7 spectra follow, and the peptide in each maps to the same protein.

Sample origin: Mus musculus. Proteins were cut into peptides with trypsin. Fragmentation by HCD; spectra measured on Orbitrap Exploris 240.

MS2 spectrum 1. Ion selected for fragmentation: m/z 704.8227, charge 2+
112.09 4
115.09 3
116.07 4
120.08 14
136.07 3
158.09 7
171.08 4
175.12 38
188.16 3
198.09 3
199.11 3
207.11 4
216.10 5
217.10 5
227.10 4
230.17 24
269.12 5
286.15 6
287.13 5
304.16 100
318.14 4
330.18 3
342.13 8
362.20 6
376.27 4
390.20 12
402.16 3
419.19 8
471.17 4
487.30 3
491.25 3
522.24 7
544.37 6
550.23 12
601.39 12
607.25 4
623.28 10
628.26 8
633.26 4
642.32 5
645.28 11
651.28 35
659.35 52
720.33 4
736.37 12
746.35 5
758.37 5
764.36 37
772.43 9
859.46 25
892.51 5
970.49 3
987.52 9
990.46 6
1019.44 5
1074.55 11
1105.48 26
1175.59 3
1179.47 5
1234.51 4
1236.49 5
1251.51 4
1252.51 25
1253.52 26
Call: (tmt)-C(cam)C(cam)TLPEDQ(deam)R 0.99
Matched peaks:
m/z 175.12: y1+
m/z 304.16: y2+
m/z 419.19: y3+
m/z 645.28: y5+
m/z 758.37: y6+
m/z 1019.44: y8+
m/z 390.20: b1+
m/z 550.23: b2+
m/z 651.28: b3+
m/z 764.36: b4+
m/z 990.46: b6+
m/z 1105.48: b7+
m/z 158.09: y1-NH3+
m/z 286.15: y2-H2O+
m/z 287.13: y2-NH3+
m/z 402.16: y3-NH3+
m/z 628.26: y5-NH3+
m/z 633.26: b3-H2O+
m/z 746.35: b4-H2O+
m/z 362.20: a1+
m/z 522.24: a2+
m/z 623.28: a3+
m/z 736.37: a4+
m/z 199.11: internal PE-CO
m/z 227.10: internal PE
m/z 342.13: internal PED
m/z 471.17: internal PEDQ(deam)
m/z 112.09: R-NH3 immonium
m/z 230.17: whole tag

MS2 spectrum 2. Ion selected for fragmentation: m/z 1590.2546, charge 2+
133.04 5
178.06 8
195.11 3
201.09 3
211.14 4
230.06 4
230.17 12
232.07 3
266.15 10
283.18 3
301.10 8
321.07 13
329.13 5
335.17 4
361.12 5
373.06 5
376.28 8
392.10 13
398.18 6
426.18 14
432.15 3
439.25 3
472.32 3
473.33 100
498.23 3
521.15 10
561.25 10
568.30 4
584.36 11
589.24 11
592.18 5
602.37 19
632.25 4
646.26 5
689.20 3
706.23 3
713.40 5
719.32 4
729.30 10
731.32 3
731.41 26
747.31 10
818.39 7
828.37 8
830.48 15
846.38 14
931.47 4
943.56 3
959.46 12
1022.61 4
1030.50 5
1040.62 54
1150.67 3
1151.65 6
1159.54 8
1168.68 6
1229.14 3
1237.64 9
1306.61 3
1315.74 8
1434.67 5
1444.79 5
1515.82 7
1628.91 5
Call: C(cam)C(cam)AEANPPAC(cam)YGTVLAEFQPLVEEPK(tmt) 0.99
Matched peaks:
m/z 376.28: y1+
m/z 473.33: y2+
m/z 602.37: y3+
m/z 731.41: y4+
m/z 830.48: y5+
m/z 943.56: y6+
m/z 1040.62: y7+
m/z 1168.68: y8+
m/z 1315.74: y9+
m/z 1444.79: y10+
m/z 1515.82: y11+
m/z 1628.91: y12+
m/z 1237.64: y20++
m/z 321.07: b2+
m/z 392.10: b3+
m/z 521.15: b4+
m/z 592.18: b5+
m/z 706.23: b6+
m/z 584.36: y3-H2O+
m/z 713.40: y4-H2O+
m/z 1022.61: y7-H2O+
m/z 1150.67: y8-H2O+
m/z 1151.65: y8-NH3+
m/z 1229.14: y20-NH3++
m/z 689.20: b6-NH3+
m/z 133.04: a1+
m/z 195.11: internal PP
m/z 201.09: internal AE
m/z 211.14: internal PL
m/z 232.07: internal C(cam)A
m/z 266.15: internal PPA
m/z 329.13: internal PAC(cam)
m/z 361.12: internal C(cam)AE
m/z 426.18: internal PPAC(cam)
m/z 432.15: internal C(cam)AEA
m/z 439.25: internal PLVE
m/z 568.30: internal PLVEE
m/z 589.24: internal PPAC(cam)Y
m/z 646.26: internal PPAC(cam)YG
m/z 230.17: whole tag

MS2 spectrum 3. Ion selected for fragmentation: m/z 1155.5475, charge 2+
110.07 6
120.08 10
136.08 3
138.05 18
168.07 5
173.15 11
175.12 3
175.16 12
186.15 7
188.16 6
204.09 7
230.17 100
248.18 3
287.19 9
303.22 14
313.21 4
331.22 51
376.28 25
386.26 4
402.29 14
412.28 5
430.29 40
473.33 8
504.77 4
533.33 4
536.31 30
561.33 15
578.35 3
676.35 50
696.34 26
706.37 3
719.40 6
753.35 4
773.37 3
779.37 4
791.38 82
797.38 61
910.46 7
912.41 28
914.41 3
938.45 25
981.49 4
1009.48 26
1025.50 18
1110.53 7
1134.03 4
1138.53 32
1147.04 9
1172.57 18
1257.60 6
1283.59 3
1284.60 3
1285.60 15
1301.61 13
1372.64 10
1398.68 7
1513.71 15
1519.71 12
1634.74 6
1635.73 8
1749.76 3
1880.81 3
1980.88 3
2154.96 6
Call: (tmt)-TVMDDFAQ(deam)FLDTC(cam)C(cam)K(tmt) 0.99
Matched peaks:
m/z 376.28: y1+
m/z 536.31: y2+
m/z 696.34: y3+
m/z 797.38: y4+
m/z 912.41: y5+
m/z 1025.50: y6+
m/z 1172.57: y7+
m/z 1301.61: y8+
m/z 1372.64: y9+
m/z 1519.71: y10+
m/z 1634.74: y11+
m/z 1749.76: y12+
m/z 1880.81: y13+
m/z 331.22: b1+
m/z 430.29: b2+
m/z 561.33: b3+
m/z 676.35: b4+
m/z 791.38: b5+
m/z 938.45: b6+
m/z 1009.48: b7+
m/z 1138.53: b8+
m/z 1285.60: b9+
m/z 1398.68: b10+
m/z 1513.71: b11+
m/z 779.37: y4-H2O+
m/z 1283.59: y8-H2O+
m/z 412.28: b2-H2O+
m/z 773.37: b5-H2O+
m/z 303.22: a1+
m/z 402.29: a2+
m/z 533.33: a3+
m/z 910.46: a6+
m/z 981.49: a7+
m/z 1110.53: a8+
m/z 1257.60: a9+
m/z 1147.04: prec-NH3++
m/z 120.08: F immonium
m/z 230.17: whole tag
m/z 1284.60: y8-H2O+ 13C
m/z 1635.73: y11+ 13C

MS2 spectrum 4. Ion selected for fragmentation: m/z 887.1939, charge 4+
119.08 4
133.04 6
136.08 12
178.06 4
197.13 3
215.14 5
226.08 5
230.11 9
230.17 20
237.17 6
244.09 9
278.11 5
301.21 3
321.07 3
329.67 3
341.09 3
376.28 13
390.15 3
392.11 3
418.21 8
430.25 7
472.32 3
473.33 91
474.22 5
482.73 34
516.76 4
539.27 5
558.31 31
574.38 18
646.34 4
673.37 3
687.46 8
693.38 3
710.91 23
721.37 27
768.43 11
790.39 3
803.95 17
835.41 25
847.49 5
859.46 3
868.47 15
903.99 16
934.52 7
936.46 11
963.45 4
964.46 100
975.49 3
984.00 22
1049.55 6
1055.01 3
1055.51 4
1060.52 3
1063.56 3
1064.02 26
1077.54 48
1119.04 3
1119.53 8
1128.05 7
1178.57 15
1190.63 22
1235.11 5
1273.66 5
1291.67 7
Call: (tmt)-AEQYNEILTQC(cam)C(cam)AEADK(tmt)ESC(cam)LTPK(tmt) 0.99
Matched peaks:
m/z 376.28: y1+
m/z 473.33: y2+
m/z 237.17: y2++
m/z 574.38: y3+
m/z 687.46: y4+
m/z 847.49: y5+
m/z 934.52: y6+
m/z 1063.56: y7+
m/z 710.91: y8++
m/z 768.43: y9++
m/z 803.95: y10++
m/z 868.47: y11++
m/z 903.99: y12++
m/z 984.00: y13++
m/z 1064.02: y14++
m/z 1128.05: y15++
m/z 1178.57: y16++
m/z 1235.11: y17++
m/z 301.21: b1+
m/z 430.25: b2+
m/z 558.31: b3+
m/z 721.37: b4+
m/z 835.41: b5+
m/z 964.46: b6+
m/z 1077.54: b7+
m/z 1190.63: b8+
m/z 1291.67: b9+
m/z 859.46: y11-H2O++
m/z 975.49: y13-NH3++
m/z 1055.01: y14-H2O++
m/z 1055.51: y14-NH3++
m/z 1119.04: y15-H2O++
m/z 1119.53: y15-NH3++
m/z 1060.52: b7-NH3+
m/z 1273.66: b9-H2O+
m/z 693.38: a4+
m/z 936.46: a6+
m/z 1049.55: a7+
m/z 197.13: internal LT-H2O
m/z 215.14: internal LT
m/z 226.08: internal NE-H2O
m/z 230.11: internal TQ
m/z 244.09: internal NE
m/z 278.11: internal YN
m/z 321.07: internal C(cam)C(cam)
m/z 390.15: internal TQC(cam)
m/z 392.11: internal C(cam)C(cam)A
m/z 673.37: internal EADK(tmt)
m/z 133.04: C(cam) immonium
m/z 136.08: Y immonium
m/z 230.17: whole tag

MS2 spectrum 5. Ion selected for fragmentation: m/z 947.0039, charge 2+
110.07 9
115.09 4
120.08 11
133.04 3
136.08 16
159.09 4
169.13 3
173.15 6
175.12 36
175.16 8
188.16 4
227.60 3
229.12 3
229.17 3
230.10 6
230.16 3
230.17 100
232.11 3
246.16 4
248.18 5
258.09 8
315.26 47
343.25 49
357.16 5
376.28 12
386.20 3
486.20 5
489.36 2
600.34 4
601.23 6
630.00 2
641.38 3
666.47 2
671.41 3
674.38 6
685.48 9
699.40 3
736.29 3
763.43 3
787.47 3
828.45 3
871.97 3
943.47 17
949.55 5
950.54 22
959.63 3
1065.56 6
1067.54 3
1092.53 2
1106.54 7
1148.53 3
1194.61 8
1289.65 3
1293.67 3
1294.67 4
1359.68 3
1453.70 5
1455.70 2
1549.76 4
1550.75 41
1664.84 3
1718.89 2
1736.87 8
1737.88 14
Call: (tmt)-LPC(cam)VEDYLSAILN(deam)R 0.99
Matched peaks:
m/z 175.12: y1+
m/z 674.38: y6+
m/z 787.47: y7+
m/z 950.54: y8+
m/z 1065.56: y9+
m/z 1194.61: y10+
m/z 1293.67: y11+
m/z 1453.70: y12+
m/z 1550.75: y13+
m/z 343.25: b1+
m/z 600.34: b3+
m/z 699.40: b4+
m/z 828.45: b5+
m/z 943.47: b6+
m/z 1106.54: b7+
m/z 1718.89: b13+
m/z 386.20: y3-NH3+
m/z 1359.68: b10-H2O+
m/z 315.26: a1+
m/z 671.41: a4+
m/z 229.12: internal VE
m/z 230.10: internal PC(cam)-CO
m/z 258.09: internal PC(cam)
m/z 357.16: internal PC(cam)V
m/z 486.20: internal PC(cam)VE
m/z 601.23: internal PC(cam)VED
m/z 133.04: C(cam) immonium
m/z 136.08: Y immonium
m/z 230.17: whole tag
m/z 1294.67: y11+ 13C

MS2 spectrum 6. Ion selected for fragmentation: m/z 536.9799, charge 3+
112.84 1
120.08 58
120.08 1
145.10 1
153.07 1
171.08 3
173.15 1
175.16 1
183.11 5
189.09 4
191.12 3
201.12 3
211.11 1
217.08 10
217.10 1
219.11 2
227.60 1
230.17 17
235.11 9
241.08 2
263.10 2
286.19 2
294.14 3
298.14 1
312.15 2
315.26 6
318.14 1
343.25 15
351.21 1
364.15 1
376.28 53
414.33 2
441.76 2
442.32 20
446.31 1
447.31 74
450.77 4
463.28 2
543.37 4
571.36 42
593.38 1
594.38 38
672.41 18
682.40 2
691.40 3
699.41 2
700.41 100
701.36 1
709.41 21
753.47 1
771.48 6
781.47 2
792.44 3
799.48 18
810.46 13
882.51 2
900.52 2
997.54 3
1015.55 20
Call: (tmt)-LVQ(deam)EVTDFAK(tmt) 0.99
Matched peaks:
m/z 376.28: y1+
m/z 447.31: y2+
m/z 594.38: y3+
m/z 709.41: y4+
m/z 810.46: y5+
m/z 343.25: b1+
m/z 442.32: b2+
m/z 571.36: b3+
m/z 700.41: b4+
m/z 799.48: b5+
m/z 900.52: b6+
m/z 1015.55: b7+
m/z 691.40: y4-H2O+
m/z 792.44: y5-H2O+
m/z 682.40: b4-H2O+
m/z 781.47: b5-H2O+
m/z 882.51: b6-H2O+
m/z 997.54: b7-H2O+
m/z 315.26: a1+
m/z 414.33: a2+
m/z 543.37: a3+
m/z 672.41: a4+
m/z 771.48: a5+
m/z 183.11: internal VT-H2O
m/z 189.09: internal TD-CO
m/z 191.12: internal FA-CO
m/z 201.12: internal VT
m/z 217.08: internal TD
m/z 219.11: internal FA
m/z 235.11: internal DF-CO
m/z 263.10: internal DF
m/z 364.15: internal TDF
m/z 120.08: F immonium
m/z 230.17: whole tag

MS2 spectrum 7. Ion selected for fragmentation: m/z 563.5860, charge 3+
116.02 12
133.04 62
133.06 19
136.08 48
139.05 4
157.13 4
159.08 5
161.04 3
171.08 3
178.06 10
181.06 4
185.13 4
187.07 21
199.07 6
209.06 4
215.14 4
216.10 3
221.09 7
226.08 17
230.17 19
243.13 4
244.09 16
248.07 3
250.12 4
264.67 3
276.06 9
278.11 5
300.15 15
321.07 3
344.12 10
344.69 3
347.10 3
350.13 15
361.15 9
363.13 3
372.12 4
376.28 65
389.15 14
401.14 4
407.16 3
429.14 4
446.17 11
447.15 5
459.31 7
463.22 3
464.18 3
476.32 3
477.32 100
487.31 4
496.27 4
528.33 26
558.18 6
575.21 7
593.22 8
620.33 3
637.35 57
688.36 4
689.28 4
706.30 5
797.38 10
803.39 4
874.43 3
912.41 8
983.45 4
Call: ENYGELADC(cam)C(cam)TK(tmt) 0.99
Matched peaks:
m/z 376.28: y1+
m/z 477.32: y2+
m/z 637.35: y3+
m/z 797.38: y4+
m/z 912.41: y5+
m/z 983.45: y6+
m/z 244.09: b2+
m/z 407.16: b3+
m/z 464.18: b4+
m/z 593.22: b5+
m/z 706.30: b6+
m/z 459.31: y2-H2O+
m/z 620.33: y3-NH3+
m/z 226.08: b2-H2O+
m/z 389.15: b3-H2O+
m/z 446.17: b4-H2O+
m/z 447.15: b4-NH3+
m/z 575.21: b5-H2O+
m/z 689.28: b6-NH3+
m/z 216.10: a2+
m/z 157.13: internal LA-CO
m/z 159.08: internal GE-CO
m/z 185.13: internal LA
m/z 187.07: internal GE
m/z 215.14: internal EL-CO
m/z 221.09: internal YG
m/z 243.13: internal EL
m/z 248.07: internal DC(cam)-CO
m/z 250.12: internal NY-CO
m/z 276.06: internal DC(cam)
m/z 278.11: internal NY
m/z 300.15: internal GEL
m/z 321.07: internal C(cam)C(cam)
m/z 347.10: internal ADC(cam)
m/z 350.13: internal YGE
m/z 463.22: internal YGEL
m/z 133.04: C(cam) immonium
m/z 136.08: Y immonium
m/z 230.17: whole tag

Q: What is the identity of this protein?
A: Albumin (Alb, P07724).

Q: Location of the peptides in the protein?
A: LVQEVTDFAK (66-75), ENYGELADCCTK (106-117), AEQYNEILTQCCAEADKESCLTPK (182-205), CCAEANPPACYGTVLAEFQPLVEEPK (384-409), CCTLPEDQR (461-469), LPCVEDYLSAILNR (470-483), TVMDDFAQFLDTCCK (570-584).

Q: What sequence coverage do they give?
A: The covered part amounts to 110 of 608 residues (18%).